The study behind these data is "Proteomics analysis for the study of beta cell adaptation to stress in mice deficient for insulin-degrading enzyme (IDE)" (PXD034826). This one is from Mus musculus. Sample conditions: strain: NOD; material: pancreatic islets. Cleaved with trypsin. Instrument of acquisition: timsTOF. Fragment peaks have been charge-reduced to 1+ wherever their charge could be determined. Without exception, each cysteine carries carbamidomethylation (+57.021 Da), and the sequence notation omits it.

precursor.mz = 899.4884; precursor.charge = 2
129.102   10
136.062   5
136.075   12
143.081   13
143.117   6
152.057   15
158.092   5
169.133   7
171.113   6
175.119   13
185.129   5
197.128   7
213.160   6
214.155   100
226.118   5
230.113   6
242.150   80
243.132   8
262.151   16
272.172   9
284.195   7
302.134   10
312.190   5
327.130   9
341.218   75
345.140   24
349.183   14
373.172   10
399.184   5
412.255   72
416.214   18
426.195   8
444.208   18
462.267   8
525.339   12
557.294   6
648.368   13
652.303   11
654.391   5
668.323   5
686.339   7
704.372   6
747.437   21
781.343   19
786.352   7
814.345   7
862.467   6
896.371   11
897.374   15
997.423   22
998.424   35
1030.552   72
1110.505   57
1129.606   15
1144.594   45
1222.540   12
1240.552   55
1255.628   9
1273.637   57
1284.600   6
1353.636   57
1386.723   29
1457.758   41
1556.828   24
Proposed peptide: no confident match
Measured neutral mass: 1796.962 Da